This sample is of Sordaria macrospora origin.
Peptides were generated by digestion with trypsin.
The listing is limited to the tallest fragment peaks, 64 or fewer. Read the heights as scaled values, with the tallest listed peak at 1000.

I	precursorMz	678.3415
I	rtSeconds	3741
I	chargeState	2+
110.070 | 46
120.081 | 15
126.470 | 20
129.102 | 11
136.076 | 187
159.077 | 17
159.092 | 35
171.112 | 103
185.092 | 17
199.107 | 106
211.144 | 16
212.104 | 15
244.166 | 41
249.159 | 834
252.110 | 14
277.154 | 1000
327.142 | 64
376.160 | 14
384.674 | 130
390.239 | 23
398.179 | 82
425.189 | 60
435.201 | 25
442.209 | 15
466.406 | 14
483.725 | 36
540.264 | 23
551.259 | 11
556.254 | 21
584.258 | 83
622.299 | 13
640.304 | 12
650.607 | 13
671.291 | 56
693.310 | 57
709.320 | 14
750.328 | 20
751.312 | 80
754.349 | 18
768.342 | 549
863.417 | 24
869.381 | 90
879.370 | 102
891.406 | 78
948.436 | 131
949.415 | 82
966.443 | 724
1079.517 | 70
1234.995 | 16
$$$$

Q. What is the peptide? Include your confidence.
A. IYIPTPSWANHG
Estimated probability: 0.99

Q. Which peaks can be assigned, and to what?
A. 327.14 is y3; 398.18 is y4; 584.26 is y5; 671.29 is y6; 768.34 is y7; 384.67 is y7++; 869.38 is y8; 435.20 is y8++; 966.44 is y9; 483.73 is y9++; 1079.52 is y10; 540.26 is y10++; 277.15 is b2; 390.24 is b3; 750.33 is y7-H2O; 751.31 is y7-NH3; 376.16 is y7-NH3++; 948.44 is y9-H2O; 949.42 is y9-NH3; 249.16 is a2; 171.11 is int. PT-CO; 185.09 is int. PS; 199.11 is int. PT; 211.14 is int. IP; 252.11 is int. NH; 442.21 is int. PSWA; 556.25 is int. PSWAN; 693.31 is int. PSWANH; 110.07 is Imm-H; 136.08 is Imm-Y; 159.09 is Imm-W

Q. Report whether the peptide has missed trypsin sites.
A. No missed sites.